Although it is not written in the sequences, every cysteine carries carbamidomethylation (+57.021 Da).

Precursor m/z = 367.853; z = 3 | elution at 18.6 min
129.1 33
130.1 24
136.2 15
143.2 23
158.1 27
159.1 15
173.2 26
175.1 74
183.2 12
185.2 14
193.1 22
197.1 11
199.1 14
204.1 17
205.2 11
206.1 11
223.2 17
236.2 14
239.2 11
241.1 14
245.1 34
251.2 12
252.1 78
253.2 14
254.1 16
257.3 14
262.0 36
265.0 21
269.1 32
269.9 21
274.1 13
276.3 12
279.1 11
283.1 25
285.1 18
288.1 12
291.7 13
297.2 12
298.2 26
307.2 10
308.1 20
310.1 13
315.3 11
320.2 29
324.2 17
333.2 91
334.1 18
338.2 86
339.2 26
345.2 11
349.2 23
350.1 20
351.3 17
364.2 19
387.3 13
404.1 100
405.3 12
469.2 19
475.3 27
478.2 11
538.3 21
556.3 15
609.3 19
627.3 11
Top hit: SLHMSAAAASR
Confidence in the match: 99%
Other possibilities: n/a
Modified residues: none
Intensity explained: 38%
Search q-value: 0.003
Measured neutral mass: 1100.537 Da
Specificity: one end was not made by the enzyme
Fragment matches: [(173.2, "a2"), (175.1, "y1"), (245.1, "y2-NH3"), (262.0, "y2"), (320.2, "b3-H2O"), (333.2, "y3"), (338.2, "b3"), (404.1, "y4"), (405.3, "y4 isotope"), (469.2, "b4"), (475.3, "y5"), (556.3, "b5"), (627.3, "b6")]

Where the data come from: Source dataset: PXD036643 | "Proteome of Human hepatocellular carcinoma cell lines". The sample under study is from Homo sapiens. Sample conditions: run type: fraction series; strain: HCCLM3; material: cultured cells; health: hepatocellular carcinoma; medium: DMEM with 10% fetal bovine serum; extract: whole-cell lysate tryptic peptides, high-pH reversed-phase fractionated; fraction: 6. Peptides were produced with trypsin as the protease. These are HCD spectra acquired on Q Exactive HF. Low-resolution MS/MS; allow 0.5 m/z on fragment masses.